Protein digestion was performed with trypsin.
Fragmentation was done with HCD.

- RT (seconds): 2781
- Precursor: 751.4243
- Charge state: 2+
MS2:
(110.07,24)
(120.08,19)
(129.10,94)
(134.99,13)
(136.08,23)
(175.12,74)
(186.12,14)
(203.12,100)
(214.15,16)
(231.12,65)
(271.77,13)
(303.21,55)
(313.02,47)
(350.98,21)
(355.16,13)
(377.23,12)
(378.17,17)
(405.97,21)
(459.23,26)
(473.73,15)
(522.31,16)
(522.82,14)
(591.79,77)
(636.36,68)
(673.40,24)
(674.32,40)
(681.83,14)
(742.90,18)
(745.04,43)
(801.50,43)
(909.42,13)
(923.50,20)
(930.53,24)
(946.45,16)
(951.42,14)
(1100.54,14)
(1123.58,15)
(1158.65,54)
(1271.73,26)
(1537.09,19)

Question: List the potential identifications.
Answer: MVIDLEKQIEKR
Match confidence: secure, 99%

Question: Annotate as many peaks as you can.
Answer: 175.12 = y1 +R | 303.21 = y2 +K | 673.40 = y5 +QIE | 801.50 = y6 +K | 930.53 = y7 +E | 522.31 = y8++ +L | 1158.65 = y9 +D | 1271.73 = y10 +I | 636.36 = y10++ | 231.12 = b2 +MV | 459.23 = b4 +ID | 203.12 = a2 | 742.90 = precursor-NH3++

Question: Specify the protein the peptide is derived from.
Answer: Pre-mRNA-splicing factor SYF2 (SYF2, O95926), residues 182 to 193.

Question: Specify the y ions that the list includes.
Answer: y1, y2, y5, y6, y7, y8, y9 and y10.

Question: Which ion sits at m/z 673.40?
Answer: m/z 673.40: y5, the last 5 residues (QIEKR), charge 1+.

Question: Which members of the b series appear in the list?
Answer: b2 and b4.